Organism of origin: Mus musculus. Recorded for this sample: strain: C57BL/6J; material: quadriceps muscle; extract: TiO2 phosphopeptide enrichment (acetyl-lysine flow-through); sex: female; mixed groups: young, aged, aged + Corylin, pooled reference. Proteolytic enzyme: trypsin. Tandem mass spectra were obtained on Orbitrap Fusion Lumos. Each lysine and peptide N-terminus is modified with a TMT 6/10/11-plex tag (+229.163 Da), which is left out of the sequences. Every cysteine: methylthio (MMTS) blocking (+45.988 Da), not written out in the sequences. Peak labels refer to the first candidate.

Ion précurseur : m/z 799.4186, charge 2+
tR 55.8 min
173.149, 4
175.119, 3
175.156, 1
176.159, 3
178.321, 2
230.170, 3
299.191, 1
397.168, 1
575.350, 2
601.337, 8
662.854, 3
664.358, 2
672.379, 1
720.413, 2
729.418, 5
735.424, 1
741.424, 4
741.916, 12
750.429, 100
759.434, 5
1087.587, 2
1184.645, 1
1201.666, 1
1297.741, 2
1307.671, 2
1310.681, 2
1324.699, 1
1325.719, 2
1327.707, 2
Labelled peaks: 175.119 y1, 230.170 cleaved tag, 397.168 b1, 575.350 y5, 601.337 y10^2+, 750.429 prec-H3PO4^2+, 1087.587 y9-NH3, 1184.645 y10-NH3, 1201.666 y10
Best hit: S[Phospho]PPRFELSSLR
Reliability: very likely
Other contenders: none in contention
Modifications: phosphorylation on S1; Formula: C65[13C]4H114N18[15N]O22P; Precursor mass error: -0.1 ppm; Backbone bonds with an ion: 3 of 10; Protein: Titin (Ttn, A2ASS6); Residues: 33920-33930; Species: Mus musculus; Order taken from the database: P2-E6, L7-L10